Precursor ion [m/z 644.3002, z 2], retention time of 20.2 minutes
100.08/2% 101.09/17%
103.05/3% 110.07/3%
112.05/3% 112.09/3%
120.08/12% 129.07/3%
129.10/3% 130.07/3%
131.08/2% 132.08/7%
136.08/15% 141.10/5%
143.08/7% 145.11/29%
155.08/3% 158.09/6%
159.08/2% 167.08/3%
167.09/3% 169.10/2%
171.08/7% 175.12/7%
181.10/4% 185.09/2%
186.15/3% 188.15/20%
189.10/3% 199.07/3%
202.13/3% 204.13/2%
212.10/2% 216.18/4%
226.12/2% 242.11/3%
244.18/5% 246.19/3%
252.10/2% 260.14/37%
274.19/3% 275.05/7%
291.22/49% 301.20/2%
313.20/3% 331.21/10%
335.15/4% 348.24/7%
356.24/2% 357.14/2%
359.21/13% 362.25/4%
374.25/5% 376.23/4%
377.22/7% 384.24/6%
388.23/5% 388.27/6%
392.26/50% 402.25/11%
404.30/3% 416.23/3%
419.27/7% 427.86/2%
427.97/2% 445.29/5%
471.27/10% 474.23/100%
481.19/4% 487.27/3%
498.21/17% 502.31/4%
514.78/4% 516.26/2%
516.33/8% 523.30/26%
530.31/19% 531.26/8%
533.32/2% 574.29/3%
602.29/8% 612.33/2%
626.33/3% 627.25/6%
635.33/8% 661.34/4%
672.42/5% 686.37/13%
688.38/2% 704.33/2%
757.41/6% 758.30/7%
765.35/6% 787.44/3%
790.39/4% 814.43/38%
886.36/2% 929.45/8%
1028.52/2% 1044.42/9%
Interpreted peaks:
| m/z | ion |
|---|---|
| 175.12 | y1 +R |
| 335.15 | y2 +C[Carbamidomethyl] |
| 498.21 | y3 +Y |
| 627.25 | y4 +E |
| 758.30 | y5 +M |
| 886.36 | y6 +Q |
| 1044.42 | y8 +SA |
| 244.18 | b1 +[iTRAQ4plex]-V |
| 331.21 | b2 +S |
| 402.25 | b3 +A |
| 530.31 | b4 +Q |
| 661.34 | b5 +M |
| 790.39 | b6 +E |
| 158.09 | y1-NH3 |
| 481.19 | y3-NH3 |
| 313.20 | b2-H2O |
| 384.24 | b3-H2O |
| 216.18 | a1 |
| 374.25 | a3 |
| 502.31 | a4 |
| 112.09 | imm R-NH3 |
| 136.08 | imm Y |
| 145.11 | tag ion |
What it could be: {"[iTRAQ4plex]-VSAQMEYC[Carbamidomethyl]R": "secure"}
Mods: an iTRAQ 4-plex tag on the N-terminus and carbamidomethylation on C8; Mass error: -0.8 ppm; Species: Homo sapiens; Measured neutral mass: 1286.586 Da; Cleavage: one end was not made by the enzyme; Order not fixed by the main ion series: none

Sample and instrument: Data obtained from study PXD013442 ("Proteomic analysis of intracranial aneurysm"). The sample was sourced from Homo sapiens. Sample details: material: brain vessel tissue; groups in itraq mix: control and three intracranial aneurysm subgroups (pooled). The protease used was trypsin. Note that the data were acquired on LTQ Orbitrap with HCD fragmentation.